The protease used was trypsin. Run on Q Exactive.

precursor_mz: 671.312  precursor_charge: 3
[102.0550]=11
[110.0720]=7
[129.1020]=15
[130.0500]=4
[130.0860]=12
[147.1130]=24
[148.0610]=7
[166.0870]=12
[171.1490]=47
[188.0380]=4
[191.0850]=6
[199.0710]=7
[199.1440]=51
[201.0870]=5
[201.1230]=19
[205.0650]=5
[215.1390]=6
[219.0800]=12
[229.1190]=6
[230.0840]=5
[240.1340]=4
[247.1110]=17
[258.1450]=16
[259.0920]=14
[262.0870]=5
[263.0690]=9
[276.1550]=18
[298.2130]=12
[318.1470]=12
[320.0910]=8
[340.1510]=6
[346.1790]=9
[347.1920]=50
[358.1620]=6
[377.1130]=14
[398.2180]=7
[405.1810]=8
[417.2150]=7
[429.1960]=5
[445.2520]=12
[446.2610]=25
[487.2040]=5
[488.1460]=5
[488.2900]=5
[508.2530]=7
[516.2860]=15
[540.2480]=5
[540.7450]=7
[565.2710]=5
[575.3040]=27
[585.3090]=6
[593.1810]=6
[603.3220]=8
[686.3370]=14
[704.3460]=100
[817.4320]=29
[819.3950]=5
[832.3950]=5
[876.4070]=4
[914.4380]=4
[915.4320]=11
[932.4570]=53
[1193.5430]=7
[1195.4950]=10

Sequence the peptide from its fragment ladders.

With m/z 671.312 and charge 3+, the precursor has a neutral mass of 2010.914 Da.

y-ion series, C-terminus onward, starting at 19.018 (water plus a proton):
y1 147.1130: +128.0952 = K
y2 276.1550: +129.0420 = E
y3 347.1920: +71.0370 = A
y4 446.2610: +99.0690 = V
y5 575.3040: +129.0430 = E
y6 704.3460: +129.0420 = E
y7 817.4320: +113.0860 = L/I
y8 932.4570: +115.0250 = D
y(n) 1193.5430: +261.0860 = possibly C(+57.02) + T, or M(+15.99) + N
Remainder from the last y ion to MH+: 818.38 = residues left unassigned

The b ions, taken from the N-terminus, build up from a proton (1.007):
b2 199.1440: +198.1367 = a gap consistent with V + V
b3 298.2130: +99.0690 = V
b4 445.2520: +147.0390 = M(+15.99)
b5 516.2860: +71.0340 = A
b6 603.3220: +87.0360 = S
b8 819.3950: +216.0730 = possibly D + T, or E + S
b9 876.4070: +57.0120 = G
b(n) 1195.4950: +319.0880 = residues left unassigned

From b 876.4070, y 932.4570 and the neutral mass: 204.06 = possibly G + M(+15.99)

So far the sequence reads [198.1367]VM(+15.99)AS[216.0730]G[204.06]DLEEVAEK, with masses in place of the unread parts. Mass does not tell L from I, so L stands for either.

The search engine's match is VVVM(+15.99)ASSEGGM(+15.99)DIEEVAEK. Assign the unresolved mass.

Gap 198.1367 -> VV (198.137)
Gap 216.0730 -> SE (216.075)
Gap 204.06 -> GM(+15.99) (204.057)
Total: 2010.913 Da calculated, 2010.914 Da from the precursor.

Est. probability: 0.99
Ions assigned:
102.0550: imm. E
129.1020: y1-H2O
130.0860: y1-NH3
147.1130: y1
171.1490: a2
191.0850: M(+15.99)A-CO internal
199.1440: b2
201.0870: AE internal
201.1230: DI-CO internal
205.0650: GM(+15.99) internal
219.0800: M(+15.99)A internal
229.1190: DI internal
247.1110: VM(+15.99) internal
258.1450: y2-H2O
259.0920: EE internal
262.0870: GGM(+15.99) internal
263.0690: M(+15.99)D internal
276.1550: y2
298.2130: b3
318.1470: VM(+15.99)A internal
320.0910: GM(+15.99)D internal
340.1510: DIE-H2O internal
346.1790: VVM(+15.99) internal
347.1920: y3
358.1620: DIE internal
377.1130: GGM(+15.99)D internal
405.1810: VM(+15.99)AS internal
417.2150: VVM(+15.99)A internal
429.1960: EEVA internal
445.2520: b4
446.2610: y4
487.2040: DIEE internal
488.2900: a5
508.2530: y9-CH4SO++
516.2860: b5
540.2480: y9++
540.7450: y9++ isotope
575.3040: y5
585.3090: b6-H2O
603.3220: b6
686.3370: y6-H2O
704.3460: y6
817.4320: y7
819.3950: b8
876.4070: b9
914.4380: y8-H2O
915.4320: b10-H2O
932.4570: y8
1193.5430: y11
1195.4950: b12